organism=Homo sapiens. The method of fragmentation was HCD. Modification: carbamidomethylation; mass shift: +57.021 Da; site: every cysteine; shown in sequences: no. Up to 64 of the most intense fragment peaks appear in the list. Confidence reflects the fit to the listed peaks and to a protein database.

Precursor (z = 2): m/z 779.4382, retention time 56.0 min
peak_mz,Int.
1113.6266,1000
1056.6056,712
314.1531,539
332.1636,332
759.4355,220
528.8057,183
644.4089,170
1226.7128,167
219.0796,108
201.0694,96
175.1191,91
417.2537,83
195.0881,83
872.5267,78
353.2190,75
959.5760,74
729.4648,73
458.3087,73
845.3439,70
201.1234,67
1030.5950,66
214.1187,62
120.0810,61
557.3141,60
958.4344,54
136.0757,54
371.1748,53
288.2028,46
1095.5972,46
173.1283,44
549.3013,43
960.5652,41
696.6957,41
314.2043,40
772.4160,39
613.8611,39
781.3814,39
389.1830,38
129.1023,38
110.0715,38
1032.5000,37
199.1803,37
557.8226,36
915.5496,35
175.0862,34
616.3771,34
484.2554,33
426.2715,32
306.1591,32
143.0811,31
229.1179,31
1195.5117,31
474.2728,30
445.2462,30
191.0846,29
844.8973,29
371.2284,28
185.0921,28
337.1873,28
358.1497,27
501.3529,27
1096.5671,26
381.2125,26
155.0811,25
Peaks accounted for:
m/z 175.1191: y1 +R
m/z 288.2028: y2 +L
m/z 458.3087: y4 +AV
m/z 644.4089: y6 +SV
m/z 759.4355: y7 +D
m/z 872.5267: y8 +I
m/z 1056.6056: y10 +PS
m/z 528.8057: y10^2
m/z 1113.6266: y11 +G
m/z 557.3141: y11^2
m/z 1226.7128: y12 +L
m/z 613.8611: y12^2
m/z 219.0796: b2 +MS
m/z 332.1636: b3 +L
m/z 445.2462: b4 +L
m/z 201.0694: b2-H2O
m/z 314.1531: b3-H2O
m/z 484.2554: b5-H2O
m/z 191.0846: a2
m/z 417.2537: a4
m/z 155.0811: int(GP)
m/z 173.1283: int(SL-CO)
m/z 185.0921: int(PS)
m/z 201.1234: int(SL)
m/z 229.1179: int(ID)
m/z 371.2284: int(SLLG)
Ranked matches:
  MSLLGPSIDSVAVLR (prob. 99%)
PTMs: none; Elemental formula: C68H120N18O21S; Mass error: +1.4 ppm; Intensity explained: 72%; Bond coverage: 10 of 14; Protein: DNA-directed RNA polymerase III subunit RPC5 (POLR3E, Q9NVU0); Protein's organism: Homo sapiens; Measured neutral mass: 1556.862 Da; Order not fixed by the main ion series: M1-S2, P6-S7, S10-V11, A12-V13